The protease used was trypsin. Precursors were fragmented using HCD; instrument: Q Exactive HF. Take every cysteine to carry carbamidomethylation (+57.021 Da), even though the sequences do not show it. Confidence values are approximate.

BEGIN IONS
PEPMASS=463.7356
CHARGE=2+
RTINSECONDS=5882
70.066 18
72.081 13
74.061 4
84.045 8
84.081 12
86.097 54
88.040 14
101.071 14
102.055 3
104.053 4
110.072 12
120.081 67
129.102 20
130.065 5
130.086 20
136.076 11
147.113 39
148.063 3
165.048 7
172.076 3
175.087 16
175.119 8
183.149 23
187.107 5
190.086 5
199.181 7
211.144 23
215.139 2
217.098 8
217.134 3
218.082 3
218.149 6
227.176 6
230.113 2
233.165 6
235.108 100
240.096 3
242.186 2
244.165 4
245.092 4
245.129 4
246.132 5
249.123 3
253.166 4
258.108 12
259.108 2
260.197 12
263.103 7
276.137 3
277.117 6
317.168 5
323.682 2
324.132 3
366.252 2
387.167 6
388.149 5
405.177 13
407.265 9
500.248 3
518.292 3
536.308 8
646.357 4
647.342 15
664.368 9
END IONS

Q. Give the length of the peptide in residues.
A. Length: 7 residues.

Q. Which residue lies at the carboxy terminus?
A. Residue: lysine (K).

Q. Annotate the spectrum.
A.
* 147.11 = y(1) +K
* 260.20 = y(2) +I
* 407.27 = y(3) +F
* 536.31 = y(4) +E
* 664.37 = y(5) +Q
* 263.10 = b(2) +DF
* 129.10 = y(1)-18
* 130.09 = y(1)-17
* 242.19 = y(2)-18
* 518.29 = y(4)-18
* 646.36 = y(5)-18
* 647.34 = y(5)-17
* 323.68 = y(5)-18(2+)
* 245.09 = b(2)-18
* 88.04 = a(1)
* 235.11 = a(2)
* 230.11 = QE-28 internal
* 240.10 = QE-18 internal
* 249.12 = EF-28 internal
* 258.11 = QE internal
* 259.11 = EF-18 internal
* 276.14 = FQ internal
* 277.12 = EF internal
* 387.17 = FQE-18 internal
* 405.18 = FQE internal
* 84.05 = imm E-18
* 84.08 = imm K-17
* 86.10 = imm L/I
* 101.07 = imm Q
* 102.06 = imm E
* 120.08 = imm F

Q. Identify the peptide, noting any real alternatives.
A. DFQEFIK (confidence 99%)